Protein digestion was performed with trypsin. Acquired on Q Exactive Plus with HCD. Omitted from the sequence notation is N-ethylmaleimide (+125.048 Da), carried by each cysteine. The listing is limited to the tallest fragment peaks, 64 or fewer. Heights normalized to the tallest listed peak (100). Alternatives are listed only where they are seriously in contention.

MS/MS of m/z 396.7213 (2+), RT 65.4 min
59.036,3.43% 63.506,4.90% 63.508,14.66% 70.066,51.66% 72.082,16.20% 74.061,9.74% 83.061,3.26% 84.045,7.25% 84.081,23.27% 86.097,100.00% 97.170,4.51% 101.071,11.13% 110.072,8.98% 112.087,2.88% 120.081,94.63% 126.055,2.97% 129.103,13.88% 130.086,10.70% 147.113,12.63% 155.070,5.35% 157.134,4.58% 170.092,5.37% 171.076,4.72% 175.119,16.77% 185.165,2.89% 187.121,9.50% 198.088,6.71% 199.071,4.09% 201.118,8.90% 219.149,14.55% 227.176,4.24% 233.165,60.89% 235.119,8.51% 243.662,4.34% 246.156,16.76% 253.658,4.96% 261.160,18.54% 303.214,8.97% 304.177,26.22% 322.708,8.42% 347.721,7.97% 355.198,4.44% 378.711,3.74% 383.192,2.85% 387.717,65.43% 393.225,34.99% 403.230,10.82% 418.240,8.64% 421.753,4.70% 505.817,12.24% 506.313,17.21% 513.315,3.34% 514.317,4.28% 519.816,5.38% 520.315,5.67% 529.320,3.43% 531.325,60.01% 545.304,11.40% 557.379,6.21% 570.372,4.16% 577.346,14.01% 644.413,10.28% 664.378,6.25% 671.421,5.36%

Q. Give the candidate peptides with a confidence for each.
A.
1. QSALFAR 99%

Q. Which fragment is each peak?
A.
  175.12 y1
  246.16 y2
  393.23 y3
  506.31 y4
  253.66 y4^2
  577.35 y5
  664.38 y6
  198.09 b2-18
  199.07 b2-17
  383.19 b4-17
  101.07 a1
  387.72 precursor-18^2
  233.17 int. LF-28
  261.16 int. LF
  84.05 immonium Q-17
  86.10 immonium L/I
  112.09 immonium R-17
  120.08 immonium F